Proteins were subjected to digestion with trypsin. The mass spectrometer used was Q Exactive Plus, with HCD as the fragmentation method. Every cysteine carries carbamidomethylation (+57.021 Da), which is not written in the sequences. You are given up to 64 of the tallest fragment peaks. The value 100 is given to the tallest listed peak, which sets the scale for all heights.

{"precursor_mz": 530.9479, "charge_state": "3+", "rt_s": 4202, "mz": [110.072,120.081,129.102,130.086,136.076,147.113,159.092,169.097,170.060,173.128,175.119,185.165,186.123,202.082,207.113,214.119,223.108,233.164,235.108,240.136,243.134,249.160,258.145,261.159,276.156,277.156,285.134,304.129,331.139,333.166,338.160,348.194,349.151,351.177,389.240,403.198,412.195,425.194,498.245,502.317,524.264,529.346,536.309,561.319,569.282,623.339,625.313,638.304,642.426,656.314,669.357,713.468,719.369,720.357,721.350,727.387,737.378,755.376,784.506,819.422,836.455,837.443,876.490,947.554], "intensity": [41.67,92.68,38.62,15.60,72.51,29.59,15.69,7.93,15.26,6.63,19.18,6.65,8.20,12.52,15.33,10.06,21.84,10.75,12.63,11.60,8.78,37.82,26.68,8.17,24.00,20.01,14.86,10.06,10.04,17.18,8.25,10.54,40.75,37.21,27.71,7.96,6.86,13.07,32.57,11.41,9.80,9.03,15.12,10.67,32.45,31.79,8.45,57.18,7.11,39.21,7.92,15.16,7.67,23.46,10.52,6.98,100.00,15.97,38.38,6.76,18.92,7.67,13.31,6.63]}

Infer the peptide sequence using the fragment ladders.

Precursor: m/z 530.9479; charge: 3+; neutral mass: 1589.822 Da.

We read the y series from the C-terminus, starting from water plus a proton (19.018):
y1 147.113: +128.095 = K
y2 276.156: +129.043 = E
y3 389.240: +113.084 = L/I
y4 536.309: +147.069 = F
y5 623.339: +87.030 = S
y6 737.378: +114.039 = N
y7 836.455: +99.077 = V
Difference between MH+ and the last y ion: 754.37 = a stretch of undetermined residues

In the b series, reading runs from the N-terminus and begins at a proton (1.007):
b2 214.119: +213.112 = a gap consistent with G + R, or N + V
b3 351.177: +137.058 = H
b4 498.245: +147.068 = F
b5 569.282: +71.037 = A
b6 656.314: +87.032 = S
b7 755.376: +99.062 = V

These steps get as far as (213.112 Da)HFASVVNSFLEK, leaving the gaps open. Read L as L or I.

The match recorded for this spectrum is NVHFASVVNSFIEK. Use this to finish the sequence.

Gap 213.112 -> NV (213.111)
Calculated mass 1589.820 Da; observed 1589.822 Da.

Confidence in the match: 99%
Annotated peaks: 737.378 is y6, 120.081 is imm F, 638.304 is b6-H2O, 110.072 is imm H, 349.151 is int(NSF), 656.314 is b6, 129.102 is y1-H2O, 351.177 is b3, 498.245 is b4, 569.282 is b5, 623.339 is y5, 147.113 is y1, 389.240 is y3, 258.145 is y2-H2O, 276.156 is y2, 720.357 is y6-NH3, 836.455 is y7, 333.166 is b3-H2O, 755.376 is b7, 130.086 is y1-NH3, 207.113 is int(SF-CO), 536.309 is y4, 285.134 is int(HF), 235.108 is int(SF), 202.082 is int(NS), 233.164 is int(FI-CO), 348.194 is int(SFI), 214.119 is b2, 331.139 is int(NSF-H2O), 243.134 is int(IE), 186.123 is a2, 261.159 is int(FI), 719.369 is y6-H2O, 727.387 is a7, 819.422 is y7-NH3